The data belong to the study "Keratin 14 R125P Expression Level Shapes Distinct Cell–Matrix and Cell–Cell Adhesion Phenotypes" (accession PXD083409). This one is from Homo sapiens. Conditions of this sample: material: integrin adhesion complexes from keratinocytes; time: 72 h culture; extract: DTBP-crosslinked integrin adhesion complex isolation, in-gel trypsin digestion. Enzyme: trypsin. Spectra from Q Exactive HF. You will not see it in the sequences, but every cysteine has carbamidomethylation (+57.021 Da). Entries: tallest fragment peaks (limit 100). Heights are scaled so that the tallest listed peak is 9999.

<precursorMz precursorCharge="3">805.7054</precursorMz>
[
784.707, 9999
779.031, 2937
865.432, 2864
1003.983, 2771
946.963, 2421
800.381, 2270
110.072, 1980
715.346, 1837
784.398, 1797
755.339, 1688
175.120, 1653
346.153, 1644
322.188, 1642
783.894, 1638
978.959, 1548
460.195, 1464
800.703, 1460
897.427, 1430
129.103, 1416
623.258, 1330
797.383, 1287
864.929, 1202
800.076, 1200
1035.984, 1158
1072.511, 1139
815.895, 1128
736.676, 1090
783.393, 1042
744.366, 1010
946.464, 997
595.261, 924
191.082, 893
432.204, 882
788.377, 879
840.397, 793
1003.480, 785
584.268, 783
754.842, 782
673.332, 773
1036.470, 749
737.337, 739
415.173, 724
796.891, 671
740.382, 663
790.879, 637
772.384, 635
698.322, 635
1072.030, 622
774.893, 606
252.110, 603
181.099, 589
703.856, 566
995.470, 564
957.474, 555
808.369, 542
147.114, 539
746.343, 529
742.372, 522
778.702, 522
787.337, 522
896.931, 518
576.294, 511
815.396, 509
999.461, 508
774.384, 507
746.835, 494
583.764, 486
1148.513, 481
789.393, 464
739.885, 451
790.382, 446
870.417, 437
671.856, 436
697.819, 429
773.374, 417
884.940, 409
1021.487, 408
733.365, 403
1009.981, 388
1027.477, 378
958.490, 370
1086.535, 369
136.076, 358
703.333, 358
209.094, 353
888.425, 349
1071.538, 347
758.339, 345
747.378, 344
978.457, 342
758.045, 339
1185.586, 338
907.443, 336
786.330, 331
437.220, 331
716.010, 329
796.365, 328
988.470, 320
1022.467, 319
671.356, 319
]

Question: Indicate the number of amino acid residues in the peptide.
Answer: A total of 21 residues.

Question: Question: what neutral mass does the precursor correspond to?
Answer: 2414.094 Da, the result of (m/z minus 1.00728) times 3.

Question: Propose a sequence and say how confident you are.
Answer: [Gln->pyro-Glu]-QPHNYYSHRVENVASSSGPM[Oxidation]R
Conf.: 99%

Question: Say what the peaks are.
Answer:
y1: 175.120
y7: 737.337
y8: 808.369
y9: 907.443
y10: 1021.487
y15^2+: 815.396
y16^2+: 896.931
y17^2+: 978.457
b2: 209.094
b3: 346.153
b4: 460.195
b5: 623.258
b6: 786.330
b9^2+: 583.764
b11^2+: 697.819
b12^2+: 754.842
y7-CH4SO: 673.332
y8-CH4SO: 744.366
y10-H2O: 1003.480
y12-CH4SO: 1185.586
y15-CH4SO^2+: 783.393
y16-CH4SO^2+: 864.929
y16-NH3^2+: 888.425
y17-CH4SO^2+: 946.464
b2-H2O: 191.082
b9-H2O: 1148.513
b12-NH3^2+: 746.343
a2: 181.099
a4: 432.204
imm(H): 110.072
imm(Y): 136.076
b11^2+ iso1: 698.322
y15-CH4SO^2+ iso1: 783.894
y15-CH4SO^2+ iso2: 784.398

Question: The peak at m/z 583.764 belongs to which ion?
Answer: m/z: 583.764 | Ion: b9^2+ | Description: the first 9 residues (QPHNYYSHR), charge 2+

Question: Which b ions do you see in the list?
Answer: b2, b3, b4, b5, b6, b9, b11 and b12.

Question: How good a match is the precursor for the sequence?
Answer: The m/z should be 805.7013 in theory, so the error is +5.0 ppm.